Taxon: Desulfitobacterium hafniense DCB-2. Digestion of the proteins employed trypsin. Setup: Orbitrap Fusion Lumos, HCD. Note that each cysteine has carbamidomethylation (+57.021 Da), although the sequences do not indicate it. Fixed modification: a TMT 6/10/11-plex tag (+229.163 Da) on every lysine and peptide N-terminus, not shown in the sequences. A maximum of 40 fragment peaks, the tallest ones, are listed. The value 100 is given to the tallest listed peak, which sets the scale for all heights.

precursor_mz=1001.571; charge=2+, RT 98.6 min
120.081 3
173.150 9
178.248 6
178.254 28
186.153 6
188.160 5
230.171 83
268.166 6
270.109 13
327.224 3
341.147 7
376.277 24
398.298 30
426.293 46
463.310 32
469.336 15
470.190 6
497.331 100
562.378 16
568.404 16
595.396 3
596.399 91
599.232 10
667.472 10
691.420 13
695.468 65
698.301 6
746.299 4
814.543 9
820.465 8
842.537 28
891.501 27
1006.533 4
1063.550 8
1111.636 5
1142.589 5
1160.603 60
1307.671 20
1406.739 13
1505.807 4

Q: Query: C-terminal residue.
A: K, lysine.

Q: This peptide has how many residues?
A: It contains 15 residues.

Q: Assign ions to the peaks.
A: 497.331 [b3]; 596.399 [b4]; 230.171 [whole tag]; 695.468 [b5]; 1160.603 [y9]; 426.293 [b2]; 463.310 [y2]; 398.298 [a2]; 842.537 [b6]; 891.501 [y6]; 376.277 [y1]; 1307.671 [y10]; 562.378 [y3]; 568.404 [a4]; 469.336 [a3]; 1406.739 [y11]; 270.109 [PGD internal]; 691.420 [y4]; 667.472 [a5]; 599.232 [PGDAEE internal]; 814.543 [a6]; 820.465 [y5]; 1063.550 [y8]; 341.147 [PGDA internal]; 470.190 [PGDAE internal]; 1111.636 [b9]; 1142.589 [y9-18]; 1006.533 [y7]; 1505.807 [y12]; 120.081 [imm F]; 327.224 [b1]

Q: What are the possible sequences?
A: PVAVVFPGDAEEVSK (confidence 99%)